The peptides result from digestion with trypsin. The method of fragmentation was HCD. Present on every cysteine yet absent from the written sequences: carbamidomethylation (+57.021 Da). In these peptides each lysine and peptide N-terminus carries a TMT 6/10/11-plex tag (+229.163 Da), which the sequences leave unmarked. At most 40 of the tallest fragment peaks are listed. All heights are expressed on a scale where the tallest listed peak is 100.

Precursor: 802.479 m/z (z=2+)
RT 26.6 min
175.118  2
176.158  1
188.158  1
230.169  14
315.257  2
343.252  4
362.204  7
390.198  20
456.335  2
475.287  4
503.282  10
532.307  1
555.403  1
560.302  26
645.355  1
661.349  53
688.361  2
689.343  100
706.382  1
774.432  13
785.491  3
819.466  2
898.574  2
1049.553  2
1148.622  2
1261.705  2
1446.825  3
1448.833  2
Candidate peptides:
1. LIVTELPVSFTR, 90%
Mods: only the fixed ones
Chemical formula: C72[13C]4H127N16[15N]O20
Calculated mass: 1602.9548 Da
Intensity explained: 14%
Bonds covered: 6 of 11
Observed mass: 1602.943 Da
Matched peaks:
175.118  2 "y1"
176.158  1 "?"
188.158  1 "?"
230.169  14 "whole tag"
315.257  2 "a1"
343.252  4 "b1"
362.204  7 "?"
390.198  20 "?"
456.335  2 "b2"
475.287  4 "?"
503.282  10 "?"
532.307  1 "?"
555.403  1 "b3"
560.302  26 "?"
645.355  1 "?"
661.349  53 "?"
688.361  2 "?"
689.343  100 "?"
706.382  1 "y6"
774.432  13 "?"
785.491  3 "b5"
819.466  2 "y7"
898.574  2 "b6"
1049.553  2 "y9"
1148.622  2 "y10"
1261.705  2 "y11"
1446.825  3 "?"
1448.833  2 "?"